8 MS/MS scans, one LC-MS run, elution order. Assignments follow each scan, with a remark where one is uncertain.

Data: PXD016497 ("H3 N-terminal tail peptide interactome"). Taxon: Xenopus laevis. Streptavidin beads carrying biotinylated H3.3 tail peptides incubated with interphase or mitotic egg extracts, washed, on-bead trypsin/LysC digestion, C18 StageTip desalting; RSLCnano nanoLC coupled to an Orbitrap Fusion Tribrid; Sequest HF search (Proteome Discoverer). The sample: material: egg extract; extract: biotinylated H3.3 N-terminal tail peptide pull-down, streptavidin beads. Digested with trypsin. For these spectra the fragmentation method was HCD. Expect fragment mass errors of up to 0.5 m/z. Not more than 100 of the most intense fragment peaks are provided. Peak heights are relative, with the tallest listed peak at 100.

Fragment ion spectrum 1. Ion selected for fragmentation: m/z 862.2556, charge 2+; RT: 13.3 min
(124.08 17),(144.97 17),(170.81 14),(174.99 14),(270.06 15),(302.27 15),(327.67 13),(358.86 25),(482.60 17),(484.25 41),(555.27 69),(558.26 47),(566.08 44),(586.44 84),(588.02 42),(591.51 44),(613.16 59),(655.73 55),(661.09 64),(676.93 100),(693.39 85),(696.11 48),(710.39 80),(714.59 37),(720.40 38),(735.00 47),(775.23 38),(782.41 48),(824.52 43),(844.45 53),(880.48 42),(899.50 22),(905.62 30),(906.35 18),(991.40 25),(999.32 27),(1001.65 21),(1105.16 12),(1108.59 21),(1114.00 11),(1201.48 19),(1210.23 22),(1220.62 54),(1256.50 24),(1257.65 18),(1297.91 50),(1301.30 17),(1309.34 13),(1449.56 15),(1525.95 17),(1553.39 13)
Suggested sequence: unknown

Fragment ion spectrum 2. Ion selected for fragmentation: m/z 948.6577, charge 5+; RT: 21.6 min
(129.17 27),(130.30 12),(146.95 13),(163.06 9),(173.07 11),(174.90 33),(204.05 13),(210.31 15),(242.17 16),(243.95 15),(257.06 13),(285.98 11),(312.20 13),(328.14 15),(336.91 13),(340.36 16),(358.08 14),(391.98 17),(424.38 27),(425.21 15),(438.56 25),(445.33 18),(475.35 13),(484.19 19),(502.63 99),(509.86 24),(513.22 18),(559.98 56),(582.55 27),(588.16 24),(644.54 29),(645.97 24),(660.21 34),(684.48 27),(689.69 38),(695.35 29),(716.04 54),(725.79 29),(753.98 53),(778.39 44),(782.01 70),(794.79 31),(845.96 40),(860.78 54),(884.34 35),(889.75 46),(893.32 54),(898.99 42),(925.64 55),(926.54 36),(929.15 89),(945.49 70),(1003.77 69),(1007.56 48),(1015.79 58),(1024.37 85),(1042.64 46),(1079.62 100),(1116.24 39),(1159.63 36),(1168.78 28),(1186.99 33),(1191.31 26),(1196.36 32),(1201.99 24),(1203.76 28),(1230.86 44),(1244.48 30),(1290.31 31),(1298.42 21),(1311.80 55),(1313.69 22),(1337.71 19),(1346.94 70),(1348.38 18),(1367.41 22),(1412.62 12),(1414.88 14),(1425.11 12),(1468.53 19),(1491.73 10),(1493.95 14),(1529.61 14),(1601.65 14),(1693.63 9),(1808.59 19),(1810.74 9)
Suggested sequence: no reliable match

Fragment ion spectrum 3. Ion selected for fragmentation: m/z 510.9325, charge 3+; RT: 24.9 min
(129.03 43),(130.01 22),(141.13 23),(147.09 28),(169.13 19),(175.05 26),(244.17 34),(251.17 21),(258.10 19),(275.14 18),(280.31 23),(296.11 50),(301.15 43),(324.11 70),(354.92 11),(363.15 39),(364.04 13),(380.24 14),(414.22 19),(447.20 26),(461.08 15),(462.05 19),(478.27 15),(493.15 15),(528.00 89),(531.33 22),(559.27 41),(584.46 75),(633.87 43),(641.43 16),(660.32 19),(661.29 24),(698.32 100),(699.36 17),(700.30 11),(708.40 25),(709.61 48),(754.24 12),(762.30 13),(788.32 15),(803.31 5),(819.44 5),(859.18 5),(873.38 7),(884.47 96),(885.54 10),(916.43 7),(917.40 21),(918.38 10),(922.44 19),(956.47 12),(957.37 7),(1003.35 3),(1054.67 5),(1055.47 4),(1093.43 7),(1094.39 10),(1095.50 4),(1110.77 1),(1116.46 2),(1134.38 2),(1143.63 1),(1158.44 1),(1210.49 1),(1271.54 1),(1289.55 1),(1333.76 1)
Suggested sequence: no peptide assigned

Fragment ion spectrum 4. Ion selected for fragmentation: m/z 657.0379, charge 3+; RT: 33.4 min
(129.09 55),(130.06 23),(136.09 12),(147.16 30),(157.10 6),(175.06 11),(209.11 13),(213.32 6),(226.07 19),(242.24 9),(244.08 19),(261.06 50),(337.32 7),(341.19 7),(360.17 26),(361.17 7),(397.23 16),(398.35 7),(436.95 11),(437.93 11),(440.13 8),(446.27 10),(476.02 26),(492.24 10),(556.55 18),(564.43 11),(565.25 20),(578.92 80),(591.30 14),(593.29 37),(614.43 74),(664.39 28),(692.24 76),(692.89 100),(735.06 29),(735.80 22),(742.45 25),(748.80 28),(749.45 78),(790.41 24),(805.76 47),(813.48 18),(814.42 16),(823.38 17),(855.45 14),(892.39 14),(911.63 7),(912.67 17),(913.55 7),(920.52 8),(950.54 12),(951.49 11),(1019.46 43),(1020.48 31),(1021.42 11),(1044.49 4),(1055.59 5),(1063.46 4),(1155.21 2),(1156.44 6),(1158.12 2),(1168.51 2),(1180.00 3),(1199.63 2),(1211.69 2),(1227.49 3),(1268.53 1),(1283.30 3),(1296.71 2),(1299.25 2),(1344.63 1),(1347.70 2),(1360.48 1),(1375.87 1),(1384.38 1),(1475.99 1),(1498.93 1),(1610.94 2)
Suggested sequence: none found

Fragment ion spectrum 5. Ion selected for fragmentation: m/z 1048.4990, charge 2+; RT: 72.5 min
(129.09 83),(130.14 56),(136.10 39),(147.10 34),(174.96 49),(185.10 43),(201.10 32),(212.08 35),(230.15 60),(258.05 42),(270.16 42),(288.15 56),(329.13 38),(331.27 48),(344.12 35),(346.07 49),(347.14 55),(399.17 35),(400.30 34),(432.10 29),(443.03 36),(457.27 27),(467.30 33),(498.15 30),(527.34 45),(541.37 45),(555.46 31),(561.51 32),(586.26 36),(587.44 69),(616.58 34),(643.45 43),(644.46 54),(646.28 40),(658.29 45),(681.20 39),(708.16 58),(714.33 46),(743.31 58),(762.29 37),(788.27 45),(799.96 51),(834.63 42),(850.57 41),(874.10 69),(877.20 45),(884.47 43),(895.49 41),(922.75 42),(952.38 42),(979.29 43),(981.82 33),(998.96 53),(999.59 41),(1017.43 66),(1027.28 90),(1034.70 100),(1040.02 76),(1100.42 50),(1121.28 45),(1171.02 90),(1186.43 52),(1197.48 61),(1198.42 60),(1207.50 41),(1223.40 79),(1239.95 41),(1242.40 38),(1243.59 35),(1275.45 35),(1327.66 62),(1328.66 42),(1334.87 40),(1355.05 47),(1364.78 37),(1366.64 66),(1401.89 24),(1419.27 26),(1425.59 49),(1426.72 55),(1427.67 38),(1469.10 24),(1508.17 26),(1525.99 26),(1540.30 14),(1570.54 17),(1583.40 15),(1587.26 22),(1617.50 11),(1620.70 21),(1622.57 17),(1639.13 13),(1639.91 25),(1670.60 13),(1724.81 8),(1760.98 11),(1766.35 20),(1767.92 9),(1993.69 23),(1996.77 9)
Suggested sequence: unidentified

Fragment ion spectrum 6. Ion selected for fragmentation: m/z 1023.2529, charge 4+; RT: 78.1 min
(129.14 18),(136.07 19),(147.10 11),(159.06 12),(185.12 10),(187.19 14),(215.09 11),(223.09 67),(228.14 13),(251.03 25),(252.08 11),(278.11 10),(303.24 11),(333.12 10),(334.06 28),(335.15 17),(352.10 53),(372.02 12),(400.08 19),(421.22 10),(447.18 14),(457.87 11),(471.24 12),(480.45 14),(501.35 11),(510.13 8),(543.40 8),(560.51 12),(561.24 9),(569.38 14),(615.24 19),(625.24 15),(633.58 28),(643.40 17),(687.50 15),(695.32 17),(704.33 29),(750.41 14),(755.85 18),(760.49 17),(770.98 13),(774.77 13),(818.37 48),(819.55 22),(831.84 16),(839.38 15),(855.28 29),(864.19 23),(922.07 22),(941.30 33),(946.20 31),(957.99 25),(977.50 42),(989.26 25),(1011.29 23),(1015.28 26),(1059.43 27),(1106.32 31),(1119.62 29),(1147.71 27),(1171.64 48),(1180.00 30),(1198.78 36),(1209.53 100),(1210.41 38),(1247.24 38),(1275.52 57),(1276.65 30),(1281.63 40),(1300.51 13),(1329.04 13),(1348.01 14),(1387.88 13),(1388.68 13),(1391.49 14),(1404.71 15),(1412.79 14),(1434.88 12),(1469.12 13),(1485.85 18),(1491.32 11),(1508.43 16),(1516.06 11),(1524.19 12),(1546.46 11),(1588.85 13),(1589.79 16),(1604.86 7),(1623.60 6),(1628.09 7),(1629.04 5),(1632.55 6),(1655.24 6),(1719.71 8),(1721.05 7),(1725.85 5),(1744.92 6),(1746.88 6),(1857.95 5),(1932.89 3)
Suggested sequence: SYTLNAVSFHFLQEQKEDVQHSIITDLQNGNEQTR [0.99]
Chemical formula: C177H273N51O61
Calculated monoisotopic mass: 4088.9828 Da
Cleavages seen: 14 of 34
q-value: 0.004
Assigned peaks: 136.07 (immonium Y); 223.09 (a2+); 251.03 (b2+); 334.06 (b3-H2O+); 352.10 (b3+); 447.18 (b4-H2O+); 561.24 (b5-H2O+ or b10++); 704.33 (y6+); 818.37 (y7+); 946.20 (y8+); 1059.43 (y9+); 1147.71 (y29+++); 1171.64 (y30+++); 1209.53 (y31+++); 1247.24 (y32+++); 1275.52 (y11+); 1276.65 (y11+ isotope); 1388.68 (y12+); 1485.85 (y25++); 1516.06 (b26++); 1588.85 (y14+); 1589.79 (y14+ isotope); 1721.05 (y29++); 1725.85 (y15+)

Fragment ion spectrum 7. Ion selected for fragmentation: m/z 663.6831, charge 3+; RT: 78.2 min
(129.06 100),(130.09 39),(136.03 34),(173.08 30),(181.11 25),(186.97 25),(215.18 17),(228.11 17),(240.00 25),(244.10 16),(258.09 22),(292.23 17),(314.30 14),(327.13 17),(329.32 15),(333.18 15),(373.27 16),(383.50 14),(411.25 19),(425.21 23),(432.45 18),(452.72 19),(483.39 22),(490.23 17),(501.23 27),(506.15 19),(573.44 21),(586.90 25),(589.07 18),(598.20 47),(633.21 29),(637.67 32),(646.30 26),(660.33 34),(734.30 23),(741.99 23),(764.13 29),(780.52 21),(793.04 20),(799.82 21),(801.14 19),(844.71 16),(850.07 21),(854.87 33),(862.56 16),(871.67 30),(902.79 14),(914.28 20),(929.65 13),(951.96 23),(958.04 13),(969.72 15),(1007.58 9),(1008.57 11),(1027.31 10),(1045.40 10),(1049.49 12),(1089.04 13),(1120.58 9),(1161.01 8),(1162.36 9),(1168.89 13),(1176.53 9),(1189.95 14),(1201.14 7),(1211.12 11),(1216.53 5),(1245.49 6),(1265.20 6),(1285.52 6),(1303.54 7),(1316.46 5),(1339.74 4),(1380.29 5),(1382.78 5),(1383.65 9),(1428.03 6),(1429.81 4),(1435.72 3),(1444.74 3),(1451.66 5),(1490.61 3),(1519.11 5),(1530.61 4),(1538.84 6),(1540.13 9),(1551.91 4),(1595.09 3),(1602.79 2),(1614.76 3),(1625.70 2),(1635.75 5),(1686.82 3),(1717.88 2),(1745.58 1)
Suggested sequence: unassigned

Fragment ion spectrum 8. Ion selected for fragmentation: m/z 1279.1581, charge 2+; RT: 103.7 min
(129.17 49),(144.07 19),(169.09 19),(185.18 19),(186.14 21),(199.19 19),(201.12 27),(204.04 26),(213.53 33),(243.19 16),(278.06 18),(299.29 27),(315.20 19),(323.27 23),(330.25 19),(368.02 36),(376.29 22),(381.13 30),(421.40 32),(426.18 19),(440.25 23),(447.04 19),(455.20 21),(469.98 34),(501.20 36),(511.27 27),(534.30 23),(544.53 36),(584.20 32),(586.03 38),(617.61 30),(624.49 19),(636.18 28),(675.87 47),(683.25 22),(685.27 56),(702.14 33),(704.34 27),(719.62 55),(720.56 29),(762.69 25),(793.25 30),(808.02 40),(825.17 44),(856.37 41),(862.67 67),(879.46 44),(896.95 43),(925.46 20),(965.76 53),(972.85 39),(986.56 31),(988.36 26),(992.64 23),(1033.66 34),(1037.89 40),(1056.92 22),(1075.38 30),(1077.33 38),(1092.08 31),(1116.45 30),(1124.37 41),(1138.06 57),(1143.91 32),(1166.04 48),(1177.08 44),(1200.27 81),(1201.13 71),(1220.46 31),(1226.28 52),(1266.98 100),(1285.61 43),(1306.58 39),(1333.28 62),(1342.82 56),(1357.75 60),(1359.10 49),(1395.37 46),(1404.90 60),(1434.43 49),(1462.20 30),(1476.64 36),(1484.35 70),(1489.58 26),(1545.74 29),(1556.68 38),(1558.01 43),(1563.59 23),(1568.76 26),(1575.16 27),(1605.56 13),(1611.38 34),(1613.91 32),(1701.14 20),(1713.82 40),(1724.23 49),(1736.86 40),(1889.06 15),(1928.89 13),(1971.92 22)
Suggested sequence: no confident match